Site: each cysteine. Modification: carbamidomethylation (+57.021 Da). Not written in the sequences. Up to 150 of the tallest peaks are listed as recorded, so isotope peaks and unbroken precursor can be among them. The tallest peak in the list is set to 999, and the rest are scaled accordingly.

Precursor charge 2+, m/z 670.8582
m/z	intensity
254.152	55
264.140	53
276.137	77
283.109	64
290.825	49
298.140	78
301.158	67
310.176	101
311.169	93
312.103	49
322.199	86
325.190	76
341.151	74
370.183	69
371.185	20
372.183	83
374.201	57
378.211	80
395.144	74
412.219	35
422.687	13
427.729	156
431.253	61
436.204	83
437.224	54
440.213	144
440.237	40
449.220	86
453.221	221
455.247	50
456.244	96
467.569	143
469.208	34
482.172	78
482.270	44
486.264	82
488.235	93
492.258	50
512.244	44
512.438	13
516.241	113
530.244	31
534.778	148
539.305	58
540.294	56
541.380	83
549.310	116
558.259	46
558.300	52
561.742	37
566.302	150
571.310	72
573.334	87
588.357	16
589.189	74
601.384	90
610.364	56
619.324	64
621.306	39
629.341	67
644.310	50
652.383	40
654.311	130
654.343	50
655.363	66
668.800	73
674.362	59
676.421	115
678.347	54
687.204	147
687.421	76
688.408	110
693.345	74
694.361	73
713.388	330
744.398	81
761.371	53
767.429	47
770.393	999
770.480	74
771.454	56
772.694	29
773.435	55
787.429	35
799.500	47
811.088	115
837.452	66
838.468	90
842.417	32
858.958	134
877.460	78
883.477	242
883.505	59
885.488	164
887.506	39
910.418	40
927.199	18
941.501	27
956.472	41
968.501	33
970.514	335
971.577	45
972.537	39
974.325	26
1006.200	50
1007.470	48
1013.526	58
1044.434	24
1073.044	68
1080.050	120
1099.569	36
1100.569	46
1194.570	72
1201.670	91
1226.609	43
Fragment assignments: 453.22 is y3 +MFR | 566.30 is y4 +I | 713.39 is y5 +F | 770.39 is y6 +G | 883.48 is y7 +I | 970.51 is y8 +S | 1099.57 is y9 +E | 571.31 is b6 | 436.20 is y3-NH3 | 440.21 is b5-H2O | 449.22 is int GFIM | 1100.57 is y9 isotope
Leading candidate: AAVESIGFIMFR
Probability: 99%
Other candidates: n/a
PTMs: none; Calculated monoisotopic mass: 1339.6958 Da; Bond coverage: 7 of 11; Precursor neutral mass: 1339.702 Da; Order not shown by the fragments: A1-V3, M10-R12

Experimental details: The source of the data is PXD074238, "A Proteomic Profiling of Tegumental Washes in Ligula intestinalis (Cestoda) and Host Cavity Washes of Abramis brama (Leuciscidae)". Sample details: extract: PBS wash with protease inhibitors. Proteolysis: trypsin. Acquisition instrument: timsTOF Pro.